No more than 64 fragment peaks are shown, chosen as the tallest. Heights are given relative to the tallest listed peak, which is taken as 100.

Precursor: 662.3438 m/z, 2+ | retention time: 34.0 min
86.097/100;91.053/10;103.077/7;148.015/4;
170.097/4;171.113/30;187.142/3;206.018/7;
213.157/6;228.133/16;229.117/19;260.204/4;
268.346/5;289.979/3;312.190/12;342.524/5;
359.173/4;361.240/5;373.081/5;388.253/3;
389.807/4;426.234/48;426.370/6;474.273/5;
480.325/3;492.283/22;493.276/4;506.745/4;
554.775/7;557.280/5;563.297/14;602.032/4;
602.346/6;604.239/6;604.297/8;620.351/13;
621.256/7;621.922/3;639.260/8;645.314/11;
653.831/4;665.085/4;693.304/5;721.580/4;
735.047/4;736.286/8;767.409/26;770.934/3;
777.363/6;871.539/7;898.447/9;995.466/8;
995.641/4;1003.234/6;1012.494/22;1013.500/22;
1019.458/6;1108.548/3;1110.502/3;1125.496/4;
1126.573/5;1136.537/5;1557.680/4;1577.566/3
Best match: [Formyl]-GILNMFQMTIK, probability 85%
Theoretical neutral mass: 1322.6727 Da; Bonds covered: 7 of 10; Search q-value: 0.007; Neutral mass: 1322.673 Da
Assignments:
- 86.097: immonium L/I
- 171.113: a2+
- 228.133: internal LN
- 312.190: b3+
- 359.173: internal LNM
- 361.240: y3+
- 426.234: b4+
- 474.273: y4-H2O+
- 492.283: y4+
- 506.745: y8++
- 554.775: y9-NH3++
- 557.280: b5+
- 563.297: y9++
- 620.351: y5+
- 653.831: p-NH3++
- 767.409: y6+
- 898.447: y7+
- 995.466: y8-NH3+
- 1012.494: y8+
- 1013.500: y8+ iso1
- 1108.548: y9-NH3+

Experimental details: Digestion was done with trypsin. Fragmentation | CID.